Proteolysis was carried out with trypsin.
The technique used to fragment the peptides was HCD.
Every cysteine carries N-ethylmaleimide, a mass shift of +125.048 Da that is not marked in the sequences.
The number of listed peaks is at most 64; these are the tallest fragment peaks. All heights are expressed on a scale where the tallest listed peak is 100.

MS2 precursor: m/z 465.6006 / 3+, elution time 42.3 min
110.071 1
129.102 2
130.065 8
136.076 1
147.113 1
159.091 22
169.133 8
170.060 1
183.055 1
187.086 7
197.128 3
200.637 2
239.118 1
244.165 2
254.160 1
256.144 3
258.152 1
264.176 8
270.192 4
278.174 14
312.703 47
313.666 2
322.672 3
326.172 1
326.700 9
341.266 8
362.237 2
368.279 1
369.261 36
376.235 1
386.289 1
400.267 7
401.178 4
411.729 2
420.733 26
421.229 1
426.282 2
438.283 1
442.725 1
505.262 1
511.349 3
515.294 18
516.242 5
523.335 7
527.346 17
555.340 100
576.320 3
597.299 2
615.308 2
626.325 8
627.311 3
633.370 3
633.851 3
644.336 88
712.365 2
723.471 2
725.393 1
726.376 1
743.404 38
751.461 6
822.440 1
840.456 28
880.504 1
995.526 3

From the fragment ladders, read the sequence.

Since the precursor at m/z 465.6006 has charge 3+, its neutral mass is 1393.780 Da.

y series (read from the C-terminus; start 19.018, water plus a proton):
y1 147.113: +128.095 = K
y2 244.165: +97.052 = P
y3 400.267: +156.102 = R
y4 515.294: +115.027 = D
y5 644.336: +129.042 = E
y6 743.404: +99.068 = V
y7 840.456: +97.052 = P
Step from the last y ion to MH+: 554.33 = a gap, left open

Stepping through the b ions from the N-terminus, beginning from a proton (1.007):
b2 270.192: +269.185 = perhaps L/I + R (order unknown)
b3 369.261: +99.069 = V
b4 555.340: +186.079 = W
b6 751.461: +196.121 = perhaps P + V (order unknown)
b7 880.504: +129.043 = E
b8 995.526: +115.022 = D
Going from the last b ion to the whole peptide (MH+ minus water): 381.25 = a gap, left open

From these steps alone: {269.185}VWPVEDRPK.

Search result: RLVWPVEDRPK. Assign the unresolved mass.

The gap of 269.185 is RL, calculated 269.185.
Calculated mass 1393.783 Da; observed 1393.780 Da.

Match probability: 99%
Peak labels:
* 129.102 = y1-H2O
* 147.113 = y1
* 159.091 = imm W
* 169.133 = int PV-CO
* 197.128 = int PV
* 200.637 = y3^2+
* 244.165 = y2
* 254.160 = int RP
* 258.152 = y4^2+
* 270.192 = b2
* 278.174 = b4^2+
* 313.666 = y5-H2O^2+
* 322.672 = y5^2+
* 326.172 = int PVE
* 326.700 = b5^2+
* 341.266 = a3
* 369.261 = b3
* 376.235 = b6^2+
* 400.267 = y3
* 401.178 = int EDR
* 411.729 = y7-H2O^2+
* 420.733 = y7^2+
* 505.262 = y8-NH3^2+
* 515.294 = y4
* 527.346 = a4
* 555.340 = b4
* 576.320 = b9^2+
* 597.299 = int PVEDR
* 626.325 = y5-H2O
* 627.311 = y5-NH3
* 644.336 = y5
* 723.471 = a6
* 725.393 = y6-H2O
* 726.376 = y6-NH3
* 743.404 = y6
* 751.461 = b6
* 822.440 = y7-H2O
* 840.456 = y7
* 880.504 = b7
* 995.526 = b8